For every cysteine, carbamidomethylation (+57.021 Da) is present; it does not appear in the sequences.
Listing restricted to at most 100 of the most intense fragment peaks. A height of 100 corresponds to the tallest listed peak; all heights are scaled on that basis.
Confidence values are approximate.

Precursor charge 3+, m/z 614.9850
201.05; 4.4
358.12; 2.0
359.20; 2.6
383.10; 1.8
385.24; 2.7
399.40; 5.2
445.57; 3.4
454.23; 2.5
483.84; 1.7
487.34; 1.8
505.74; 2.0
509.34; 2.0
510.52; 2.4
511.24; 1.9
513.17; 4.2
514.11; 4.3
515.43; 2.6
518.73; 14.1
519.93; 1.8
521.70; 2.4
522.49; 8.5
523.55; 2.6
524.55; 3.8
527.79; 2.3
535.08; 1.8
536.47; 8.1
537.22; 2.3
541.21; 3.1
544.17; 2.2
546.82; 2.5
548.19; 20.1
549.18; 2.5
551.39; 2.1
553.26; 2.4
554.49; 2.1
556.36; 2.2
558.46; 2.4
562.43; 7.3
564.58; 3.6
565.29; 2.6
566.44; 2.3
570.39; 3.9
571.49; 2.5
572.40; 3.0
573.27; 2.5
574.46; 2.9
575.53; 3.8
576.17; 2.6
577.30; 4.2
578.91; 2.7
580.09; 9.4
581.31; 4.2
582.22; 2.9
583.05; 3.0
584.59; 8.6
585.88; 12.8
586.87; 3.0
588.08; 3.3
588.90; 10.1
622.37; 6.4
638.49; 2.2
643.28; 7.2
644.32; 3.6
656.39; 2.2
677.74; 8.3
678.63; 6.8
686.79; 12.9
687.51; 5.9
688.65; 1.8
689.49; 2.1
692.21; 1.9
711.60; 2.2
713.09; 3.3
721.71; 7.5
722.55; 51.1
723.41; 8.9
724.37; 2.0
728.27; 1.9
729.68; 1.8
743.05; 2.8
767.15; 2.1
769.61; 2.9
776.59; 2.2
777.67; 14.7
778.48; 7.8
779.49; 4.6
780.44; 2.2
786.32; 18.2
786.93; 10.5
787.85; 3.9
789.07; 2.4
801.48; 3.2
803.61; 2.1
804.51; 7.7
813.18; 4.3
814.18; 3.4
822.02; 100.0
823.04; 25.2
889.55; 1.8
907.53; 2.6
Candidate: SLAQAEAEK[+8.0142]QK[+8.0142]EEAER[+10.0083] - confident
Formula: C56[13C]18H125N15[15N]8O30; Calculated monoisotopic mass: 1841.9329 Da; Error: +0.1 ppm; Explained intensity: 38%; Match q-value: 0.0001; Organism: Homo sapiens; Neutral mass: 1841.933 Da; Stretches of unproven order: S1-L2, E6-E8, Q10-K11, A14-R16
Fragment annotation: 201.05 = b2; 385.24 = y3; 522.49 = y8^2+; 643.28 = y5; 644.32 = y5 13C; 686.79 = y11^2+; 722.55 = y12^2+; 777.67 = y13-H2O^2+; 786.32 = y13^2+; 822.02 = y14^2+; 907.53 = y7

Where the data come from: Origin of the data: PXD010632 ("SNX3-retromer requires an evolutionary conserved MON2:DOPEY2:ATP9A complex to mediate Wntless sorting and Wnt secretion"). Organism(s): Homo sapiens. The sample: strain: RPE-1; material: cell lysate; extract: GFP nanotrap immunoprecipitation; silac channels: GFP (light), GFP-SNX3 (medium), GFP-SNX12 (heavy). Proteins were proteolysed with trypsin. The instrument was LTQ Orbitrap Velos, and the fragmentation method was CID. Fragments were measured at unit resolution, so match them within 0.5 m/z.